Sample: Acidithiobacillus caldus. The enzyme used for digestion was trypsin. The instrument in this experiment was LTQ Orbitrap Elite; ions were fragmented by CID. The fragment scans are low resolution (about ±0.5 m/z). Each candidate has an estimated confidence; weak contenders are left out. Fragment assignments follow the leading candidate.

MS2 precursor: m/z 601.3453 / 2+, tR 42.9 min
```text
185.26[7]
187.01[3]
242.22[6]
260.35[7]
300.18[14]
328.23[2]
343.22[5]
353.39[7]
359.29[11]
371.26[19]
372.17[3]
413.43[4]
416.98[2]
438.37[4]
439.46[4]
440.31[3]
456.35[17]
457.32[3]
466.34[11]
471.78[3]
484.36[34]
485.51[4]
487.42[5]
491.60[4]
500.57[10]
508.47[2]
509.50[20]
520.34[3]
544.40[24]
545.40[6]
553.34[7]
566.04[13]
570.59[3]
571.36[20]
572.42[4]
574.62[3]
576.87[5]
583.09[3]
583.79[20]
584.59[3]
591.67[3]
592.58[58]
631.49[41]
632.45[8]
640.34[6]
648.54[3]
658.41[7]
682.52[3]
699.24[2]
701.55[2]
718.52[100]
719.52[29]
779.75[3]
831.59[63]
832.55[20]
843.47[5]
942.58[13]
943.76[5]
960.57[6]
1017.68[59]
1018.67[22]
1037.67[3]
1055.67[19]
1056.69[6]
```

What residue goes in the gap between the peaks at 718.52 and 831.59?
A gap of 113.07 fits leucine or isoleucine (L/I), residue mass 113.08.

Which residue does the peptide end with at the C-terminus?
Lysine (K)

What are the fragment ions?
{"260.35": "y2+ +LK", "359.29": "y3+ +V", "487.42": "y4+ +Q", "544.40": "y5+ +G", "631.49": "y6+ +S", "718.52": "y7+ +S", "831.59": "y8+ +L", "960.57": "y9+ +E", "1017.68": "y10+ +G", "509.50": "y10++", "566.04": "y11++ +L", "185.26": "b2+ +AL", "242.22": "b3+ +G", "371.26": "b4+ +E", "484.36": "b5+ +L", "571.36": "b6+ +S", "658.41": "b7+ +S", "843.47": "b9+ +GQ", "942.58": "b10+ +V", "1055.67": "b11+ +L", "701.55": "y7-NH3+", "500.57": "y10-H2O++", "353.39": "b4-H2O+", "466.34": "b5-H2O+", "553.34": "b6-H2O+", "640.34": "b7-H2O+", "1037.67": "b11-H2O+", "343.22": "a4+", "456.35": "a5+", "592.58": "precursor-H2O++", "372.17": "b4+ 13C", "485.51": "b5+ 13C", "545.40": "y5+ 13C", "572.42": "b6+ 13C", "632.45": "y6+ 13C", "719.52": "y7+ 13C", "832.55": "y8+ 13C", "943.76": "b10+ 13C", "1018.67": "y10+ 13C", "1056.69": "b11+ 13C"}

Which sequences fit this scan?
ALGELSSGQVLK
Certainty: 0.99

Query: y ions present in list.
y2, y3, y4, y5, y6, y7, y8, y9, y10 and y11.

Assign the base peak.
The ion y7+ gives the peak at m/z 718.52; it corresponds to the last 7 residues (SSGQVLK), charge 1+.

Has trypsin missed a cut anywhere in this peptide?
No, none.